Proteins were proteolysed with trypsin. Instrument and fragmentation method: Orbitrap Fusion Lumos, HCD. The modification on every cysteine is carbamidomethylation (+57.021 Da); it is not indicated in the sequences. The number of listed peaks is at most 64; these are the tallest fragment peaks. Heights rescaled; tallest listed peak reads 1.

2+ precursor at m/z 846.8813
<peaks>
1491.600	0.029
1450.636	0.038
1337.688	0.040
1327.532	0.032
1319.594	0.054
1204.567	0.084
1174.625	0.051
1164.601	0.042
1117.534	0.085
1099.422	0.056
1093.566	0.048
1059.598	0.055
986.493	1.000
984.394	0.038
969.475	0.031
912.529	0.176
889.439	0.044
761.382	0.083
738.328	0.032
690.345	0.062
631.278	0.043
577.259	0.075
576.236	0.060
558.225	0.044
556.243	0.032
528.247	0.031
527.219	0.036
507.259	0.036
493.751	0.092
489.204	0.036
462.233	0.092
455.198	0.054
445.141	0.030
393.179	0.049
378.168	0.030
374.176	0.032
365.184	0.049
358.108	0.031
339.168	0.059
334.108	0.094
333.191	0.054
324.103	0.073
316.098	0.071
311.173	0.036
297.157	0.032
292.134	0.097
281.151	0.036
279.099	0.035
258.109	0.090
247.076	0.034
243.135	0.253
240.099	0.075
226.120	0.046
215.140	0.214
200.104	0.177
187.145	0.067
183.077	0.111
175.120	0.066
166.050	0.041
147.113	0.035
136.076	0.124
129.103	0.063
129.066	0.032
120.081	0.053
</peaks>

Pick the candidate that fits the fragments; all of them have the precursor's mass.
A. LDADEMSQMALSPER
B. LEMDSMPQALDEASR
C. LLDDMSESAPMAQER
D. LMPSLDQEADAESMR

The answer is B, LEMDSMPQALDEASR. b and y ions with a match: 1 for A, 17 for B, 1 for C and 2 for D.

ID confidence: 0.99
Identified fragments: y1 at 175.120; internal QA at 200.104; a2 at 215.140; internal PQ at 226.120; b2 at 243.135; internal MD at 247.076; internal PQA at 297.157; internal MDS-H2O at 316.098; y3 at 333.191; internal MDS at 334.108; b3 at 374.176; y4 at 462.233; b4 at 489.204; y9++ at 493.751; b5-H2O at 558.225; b5 at 576.236; y5 at 577.259; y6 at 690.345; y7 at 761.382; y8 at 889.439; y9-NH3 at 969.475; y9 at 986.493; y10 at 1117.534; y11 at 1204.567; y12 at 1319.594; y13 at 1450.636
Further peaks fit a co-eluting peptide: EQVYDFPAQQVITR, charge 2, m/z 847.43; its peaks: b2 at 258.109; y8 at 912.529; y9 at 1059.598; y10 at 1174.625; y11 at 1337.688